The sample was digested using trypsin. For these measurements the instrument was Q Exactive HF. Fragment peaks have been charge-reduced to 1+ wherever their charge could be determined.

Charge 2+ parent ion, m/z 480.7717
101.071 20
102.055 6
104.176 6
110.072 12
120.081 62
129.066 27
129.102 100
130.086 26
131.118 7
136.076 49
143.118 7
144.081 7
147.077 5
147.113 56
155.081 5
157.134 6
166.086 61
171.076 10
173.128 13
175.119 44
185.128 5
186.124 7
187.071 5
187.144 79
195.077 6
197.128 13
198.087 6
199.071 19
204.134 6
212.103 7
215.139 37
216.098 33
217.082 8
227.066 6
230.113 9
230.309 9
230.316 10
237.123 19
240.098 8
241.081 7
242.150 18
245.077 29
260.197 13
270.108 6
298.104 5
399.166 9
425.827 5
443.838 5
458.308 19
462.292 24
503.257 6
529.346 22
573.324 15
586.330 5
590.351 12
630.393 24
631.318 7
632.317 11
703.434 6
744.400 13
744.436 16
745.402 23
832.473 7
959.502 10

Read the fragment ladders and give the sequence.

Converting the precursor at m/z 480.7717 (2+) to neutral mass gives 959.529 Da.

y series (read from the C-terminus; start 19.018, water plus a proton):
y1 147.113: +128.095 = K
y2 260.197: +113.084 = L/I
y4 462.292: +202.095 = a gap (could be A + M, or T + T, in either order)
y5 590.351: +128.059 = Q
y6 703.434: +113.083 = L/I
y7 832.473: +129.039 = E
From: last y ion; to: whole peptide (MH+); difference: 128.06 = Q

These steps get as far as QELQ[202.095]LK, leaving the gaps open. Mass does not tell L from I, so L stands for either.

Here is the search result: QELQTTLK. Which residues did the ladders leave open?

202.095 = TT (calculated 202.095)
The whole peptide comes to 959.529 Da, against 959.529 measured.

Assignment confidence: 99%
What each peak is: y1 = 147.113 | y2 = 260.197 | y4 = 462.292 | y5 = 590.351 | y6 = 703.434 | y7 = 832.473 | y1-H2O = 129.102 | y1-NH3 = 130.086 | y5-NH3 = 573.324 | b2-H2O = 240.098 | b2-NH3 = 241.081 | a1 = 101.071 | a2 = 230.113 | immonium E = 102.055